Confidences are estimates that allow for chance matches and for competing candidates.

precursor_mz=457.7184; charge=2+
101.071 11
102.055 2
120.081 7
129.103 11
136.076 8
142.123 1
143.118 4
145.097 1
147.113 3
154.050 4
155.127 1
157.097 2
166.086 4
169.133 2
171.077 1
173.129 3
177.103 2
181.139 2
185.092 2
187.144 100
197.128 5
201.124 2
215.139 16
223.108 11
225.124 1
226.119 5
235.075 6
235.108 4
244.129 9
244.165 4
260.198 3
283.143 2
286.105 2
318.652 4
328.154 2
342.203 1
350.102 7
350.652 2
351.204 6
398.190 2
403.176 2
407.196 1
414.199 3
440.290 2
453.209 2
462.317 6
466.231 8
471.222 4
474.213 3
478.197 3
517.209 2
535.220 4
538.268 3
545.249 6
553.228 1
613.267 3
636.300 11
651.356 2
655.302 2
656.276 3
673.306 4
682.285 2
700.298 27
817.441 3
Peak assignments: y1 = 166.09; y2 = 223.11; y3 = 351.20; y4 = 466.23; y5 = 613.27; y6 = 700.30; y6²⁺ = 350.65; y7²⁺ = 407.20; b2 = 215.14; y6-CH4SO = 636.30; y6-H2O = 682.29; y6-CH4SO²⁺ = 318.65; y7-H2O²⁺ = 398.19; b2-H2O = 197.13; a2 = 187.14; internal-LS-CO = 173.13; internal-LS = 201.12; internal-SM(ox) = 235.08; internal-DK = 244.13; internal-SM(ox)D = 350.10; internal-SM(ox)DK = 478.20; immonium F = 120.08
Plausible peptides:
#1 TLSM(ox)DKGF - 99%
Modifications: oxidation on M4; Monoisotopic mass: 913.4215 Da; Error: +0.8 ppm; Bonds covered: 7 of 7; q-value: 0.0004; From protein: ATP-dependent 6-phosphofructokinase, liver type (PFKL, P17858); Species: Homo sapiens; Observed mass: 913.422 Da; Residues whose order the peaks leave open: none

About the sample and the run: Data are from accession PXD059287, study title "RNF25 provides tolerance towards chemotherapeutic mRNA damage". The origin of the sample is Homo sapiens. Sample details: strain: HAP1; material: cells; dose: 5 µM; time: 4 hours; extract: diGly (ubiquitin remnant) peptide enrichment. Protease for the digest: trypsin. Spectra were acquired by HCD fragmentation; the instrument was Q Exactive Plus.